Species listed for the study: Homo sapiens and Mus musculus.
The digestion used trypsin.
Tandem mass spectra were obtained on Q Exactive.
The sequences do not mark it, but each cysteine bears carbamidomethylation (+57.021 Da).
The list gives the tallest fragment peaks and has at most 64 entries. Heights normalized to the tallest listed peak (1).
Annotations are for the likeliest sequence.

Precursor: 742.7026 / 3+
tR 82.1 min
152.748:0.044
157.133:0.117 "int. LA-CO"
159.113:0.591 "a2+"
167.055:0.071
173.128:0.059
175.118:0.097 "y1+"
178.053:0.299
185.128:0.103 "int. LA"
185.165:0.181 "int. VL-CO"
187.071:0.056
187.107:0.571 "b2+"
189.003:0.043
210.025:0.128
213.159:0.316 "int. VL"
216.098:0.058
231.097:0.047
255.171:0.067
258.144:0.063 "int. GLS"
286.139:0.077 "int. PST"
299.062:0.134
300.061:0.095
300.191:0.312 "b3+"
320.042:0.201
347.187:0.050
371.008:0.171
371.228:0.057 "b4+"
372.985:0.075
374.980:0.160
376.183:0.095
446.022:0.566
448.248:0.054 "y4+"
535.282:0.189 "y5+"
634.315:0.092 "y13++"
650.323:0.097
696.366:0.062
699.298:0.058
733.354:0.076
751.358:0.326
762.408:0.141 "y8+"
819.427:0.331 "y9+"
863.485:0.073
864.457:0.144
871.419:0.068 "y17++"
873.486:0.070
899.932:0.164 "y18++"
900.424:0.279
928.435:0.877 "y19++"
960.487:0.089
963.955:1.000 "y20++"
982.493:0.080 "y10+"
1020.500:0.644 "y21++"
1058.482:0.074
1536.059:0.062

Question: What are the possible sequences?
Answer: {"SVLAGGSCRAPSTYGGGLSVSSR": "high, 99%"}

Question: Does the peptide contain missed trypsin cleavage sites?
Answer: Missed after R9; count 1.

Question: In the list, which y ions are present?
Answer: y1, y4, y5, y8, y9, y10, y13, y17, y18, y19, y20 and y21.

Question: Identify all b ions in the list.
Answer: b2, b3 and b4.